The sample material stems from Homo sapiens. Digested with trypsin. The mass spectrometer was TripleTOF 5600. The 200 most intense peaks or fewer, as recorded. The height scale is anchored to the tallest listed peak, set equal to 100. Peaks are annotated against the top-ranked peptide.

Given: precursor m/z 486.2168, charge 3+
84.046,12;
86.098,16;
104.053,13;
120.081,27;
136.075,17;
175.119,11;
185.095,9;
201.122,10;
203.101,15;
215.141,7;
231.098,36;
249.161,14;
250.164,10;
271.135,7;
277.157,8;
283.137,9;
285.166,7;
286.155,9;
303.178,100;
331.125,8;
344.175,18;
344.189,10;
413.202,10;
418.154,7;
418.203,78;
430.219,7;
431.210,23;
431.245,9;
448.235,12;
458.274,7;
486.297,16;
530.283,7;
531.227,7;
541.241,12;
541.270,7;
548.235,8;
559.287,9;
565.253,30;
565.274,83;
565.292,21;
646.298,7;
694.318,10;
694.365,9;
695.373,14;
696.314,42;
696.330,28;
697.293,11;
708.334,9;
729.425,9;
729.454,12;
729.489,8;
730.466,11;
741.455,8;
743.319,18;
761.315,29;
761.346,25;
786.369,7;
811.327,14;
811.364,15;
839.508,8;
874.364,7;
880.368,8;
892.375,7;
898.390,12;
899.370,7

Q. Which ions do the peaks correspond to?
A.
- y1 +R, 175.119
- y2 +Q, 303.178
- y3 +D, 418.203
- y4 +F, 565.274
- y4(2+), 283.137
- y5 +M, 696.314
- y6 +D, 811.327
- y7 +S, 898.390
- b2 +TE, 231.098
- b4 +LS, 431.210
- b6 +QS, 646.298
- b7 +D, 761.346
- b8 +M, 892.375
- y2-H2O, 285.166
- y2-NH3, 286.155
- y7-H2O, 880.368
- y9-H2O(2+), 548.235
- b4-H2O, 413.202
- b5-H2O, 541.270
- b7-H2O, 743.319
- b8-H2O, 874.364
- a2, 203.101
- internal LS, 201.122
- internal QSD, 331.125
- internal SQSD, 418.154
- immonium E-H2O, 84.046
- immonium L/I, 86.098
- immonium M, 104.053
- immonium F, 120.081

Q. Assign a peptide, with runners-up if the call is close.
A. TELSQSDMFDQR (99%)

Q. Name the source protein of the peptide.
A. Eukaryotic peptide chain release factor subunit 1 (ETF1, P62495), residues 234 to 245.

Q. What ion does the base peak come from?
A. The peak at m/z 303.178 comes from y2, that is, the last 2 residues (QR), charge 1+.

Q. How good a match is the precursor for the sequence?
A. Calc. m/z 486.2173, error -1.0 ppm.